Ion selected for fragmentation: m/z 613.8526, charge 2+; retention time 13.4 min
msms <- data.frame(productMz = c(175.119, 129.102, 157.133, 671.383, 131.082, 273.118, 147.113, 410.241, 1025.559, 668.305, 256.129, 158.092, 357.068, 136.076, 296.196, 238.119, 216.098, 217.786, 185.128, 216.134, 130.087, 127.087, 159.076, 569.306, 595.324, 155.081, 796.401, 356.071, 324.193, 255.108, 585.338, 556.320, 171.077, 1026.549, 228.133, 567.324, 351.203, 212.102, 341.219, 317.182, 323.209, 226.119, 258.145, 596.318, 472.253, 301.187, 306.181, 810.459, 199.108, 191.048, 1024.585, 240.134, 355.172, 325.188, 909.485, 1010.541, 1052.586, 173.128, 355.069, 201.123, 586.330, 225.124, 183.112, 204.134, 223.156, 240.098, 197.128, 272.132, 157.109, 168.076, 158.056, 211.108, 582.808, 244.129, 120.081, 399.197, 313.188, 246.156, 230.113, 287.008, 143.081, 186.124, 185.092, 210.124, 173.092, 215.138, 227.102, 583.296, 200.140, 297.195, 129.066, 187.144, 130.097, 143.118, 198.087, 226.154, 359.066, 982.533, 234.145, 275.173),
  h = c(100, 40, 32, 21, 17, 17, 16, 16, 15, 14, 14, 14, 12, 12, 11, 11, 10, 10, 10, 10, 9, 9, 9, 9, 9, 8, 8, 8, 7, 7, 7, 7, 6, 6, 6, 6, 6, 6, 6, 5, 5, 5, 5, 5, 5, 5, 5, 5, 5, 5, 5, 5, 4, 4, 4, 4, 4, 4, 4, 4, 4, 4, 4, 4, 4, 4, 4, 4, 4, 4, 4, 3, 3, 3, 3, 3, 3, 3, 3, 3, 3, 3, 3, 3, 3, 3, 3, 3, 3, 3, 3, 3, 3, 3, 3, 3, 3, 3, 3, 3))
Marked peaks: y(1)+ 175.119 | a(2)+ 157.133 | y(6)+ 671.383 | y(1)-NH3+ 158.092 | b(2)+ 185.128 | b(5)+ 556.320 | y(7)-NH3+ 810.459 | a(10)+ 1024.585 | internal-PNL 325.188 | b(10)+ 1052.586 | y(1)-H2O+ 157.109 | y(2)+ 246.156
Best candidate: AISQRPNLTAR
Confidence in the match: very likely
Modifications: none
Molecular formula: C51H91N19O16
Calculated monoisotopic mass: 1225.6891 Da
Precursor mass error: +1.2 ppm
Matched intensity: 27%
Bond coverage: 4 of 10
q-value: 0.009
Protein's organism: Mus musculus
Observed mass: 1225.691 Da
Residues whose order the peaks leave open: A1-I2, S3-R5, P6-T9

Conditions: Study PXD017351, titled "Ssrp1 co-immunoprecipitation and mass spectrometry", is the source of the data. Organism of origin: Mus musculus. Conditions of this sample: strain: E14 embryonic stem cells; material: cells; treatment: bait: 3HA-Ssrp1; extract: anti-HA immunoprecipitation. Proteolysis was carried out with trypsin. Data were collected with HCD fragmentation on Q Exactive.